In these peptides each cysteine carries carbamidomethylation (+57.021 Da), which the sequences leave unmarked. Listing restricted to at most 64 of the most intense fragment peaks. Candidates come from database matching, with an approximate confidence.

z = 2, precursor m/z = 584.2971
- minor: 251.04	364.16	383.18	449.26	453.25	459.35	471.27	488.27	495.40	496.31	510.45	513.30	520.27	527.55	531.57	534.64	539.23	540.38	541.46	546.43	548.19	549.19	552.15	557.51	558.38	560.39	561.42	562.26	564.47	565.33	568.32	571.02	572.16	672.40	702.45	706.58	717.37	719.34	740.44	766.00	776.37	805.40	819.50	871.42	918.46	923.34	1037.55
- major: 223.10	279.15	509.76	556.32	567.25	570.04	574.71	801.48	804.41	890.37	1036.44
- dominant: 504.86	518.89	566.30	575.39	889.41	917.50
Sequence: SYLSHMGLFL - 99%
Modified residues: none; Chemical formula: C55H82N12O14S; Theoretical neutral mass: 1166.5794 Da; Share of listed intensity explained: 47%; Observed mass: 1166.580 Da; Order taken from the database: S1-Y2, H5-M6
Annotation: 223.10 (a2), 251.04 (b2), 279.15 (y2), 364.16 (b3), 449.26 (y4), 459.35 (y8^2), 518.89 (b9^2), 575.39 (precursor-H2O^2), 717.37 (y6), 719.34 (b6), 776.37 (b7), 804.41 (y7), 805.40 (y7 M+1), 871.42 (b8-H2O), 889.41 (b8), 890.37 (b8 M+1), 917.50 (y8), 918.46 (y8 M+1), 1036.44 (b9), 1037.55 (b9 M+1)

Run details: Experimental condition: run type: standard; material: synthetic tryptic peptide pool. Tandem mass spectra were obtained on Orbitrap Fusion ETD by means of CID fragmentation. Fragments were measured at unit resolution, so match them within 0.5 m/z. Sample: chemically synthesised peptides.